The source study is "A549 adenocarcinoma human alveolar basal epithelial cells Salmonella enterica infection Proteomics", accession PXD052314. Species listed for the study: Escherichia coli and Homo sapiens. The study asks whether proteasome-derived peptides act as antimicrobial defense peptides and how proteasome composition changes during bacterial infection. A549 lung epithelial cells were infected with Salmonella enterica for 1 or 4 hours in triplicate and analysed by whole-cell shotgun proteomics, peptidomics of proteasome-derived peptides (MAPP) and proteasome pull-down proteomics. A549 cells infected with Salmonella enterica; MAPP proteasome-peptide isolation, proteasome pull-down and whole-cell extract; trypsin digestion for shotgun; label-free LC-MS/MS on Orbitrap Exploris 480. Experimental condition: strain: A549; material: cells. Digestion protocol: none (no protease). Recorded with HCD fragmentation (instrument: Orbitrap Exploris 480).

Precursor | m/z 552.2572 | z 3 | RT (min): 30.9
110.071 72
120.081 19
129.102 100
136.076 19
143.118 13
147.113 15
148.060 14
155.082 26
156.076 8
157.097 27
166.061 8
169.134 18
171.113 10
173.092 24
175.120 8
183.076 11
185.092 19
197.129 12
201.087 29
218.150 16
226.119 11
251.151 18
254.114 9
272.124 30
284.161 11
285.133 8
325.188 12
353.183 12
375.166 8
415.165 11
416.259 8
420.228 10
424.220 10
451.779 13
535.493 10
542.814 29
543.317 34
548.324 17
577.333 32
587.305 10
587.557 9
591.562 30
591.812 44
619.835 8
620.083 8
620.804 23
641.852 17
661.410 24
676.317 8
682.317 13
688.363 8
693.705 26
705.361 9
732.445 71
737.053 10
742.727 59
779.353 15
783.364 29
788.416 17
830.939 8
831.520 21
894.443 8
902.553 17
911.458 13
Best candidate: PGMEPTMKTNTYER
Estimated confidence: 0.90
Molecular formula: C69H111N19O24S2 | Calculated monoisotopic mass: 1653.7491 Da | Cleavages seen: 7 of 13 | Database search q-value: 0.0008 | From protein: CCR4-NOT transcription complex subunit 2 (CNOT2, Q9NZN8) | Residues: 483-496 | Species: Homo sapiens | Measured neutral mass: 1653.750 Da | Order not fixed by the main ion series: M3-E4, P5-M7, N10-E13
Fragment assignments: 175.120 y1, 682.317 y5, 783.364 y6, 911.458 y7, 620.804 y10++, 779.353 y13++, 155.082 b2, 415.165 b4, 136.076 immonium Y